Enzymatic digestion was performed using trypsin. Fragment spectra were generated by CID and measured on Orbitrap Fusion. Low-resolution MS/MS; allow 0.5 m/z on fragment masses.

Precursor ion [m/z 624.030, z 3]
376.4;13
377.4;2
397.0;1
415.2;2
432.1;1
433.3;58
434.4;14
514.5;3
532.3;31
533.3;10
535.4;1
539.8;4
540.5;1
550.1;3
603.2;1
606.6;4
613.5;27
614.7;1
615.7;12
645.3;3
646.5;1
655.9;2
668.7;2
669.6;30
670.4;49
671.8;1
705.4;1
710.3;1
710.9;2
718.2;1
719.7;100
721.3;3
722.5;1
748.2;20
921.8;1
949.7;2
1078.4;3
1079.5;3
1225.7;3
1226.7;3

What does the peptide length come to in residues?
The peptide has 13 residues.

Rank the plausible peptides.
1. [TMT6plex]-LISSDGFEFIVGK[TMT6plex] 99%

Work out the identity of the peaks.
y1+ 376.4 | y1+ 13C 377.4 | y2+ 433.3 | y2+ 13C 434.4 | y3-H2O+ 514.5 | y3+ 532.3 | y3+ 13C 533.3 | b8++ 539.8 | b9++ 613.5 | y4+ 645.3 | b10++ 669.6 | b11++ 719.7 | b12++ 748.2 | b7+ 949.7 | b8+ 1078.4 | b9+ 1225.7 | b9+ 13C 1226.7

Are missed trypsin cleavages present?
There are none.

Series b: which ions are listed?
b7, b8, b9, b10, b11 and b12.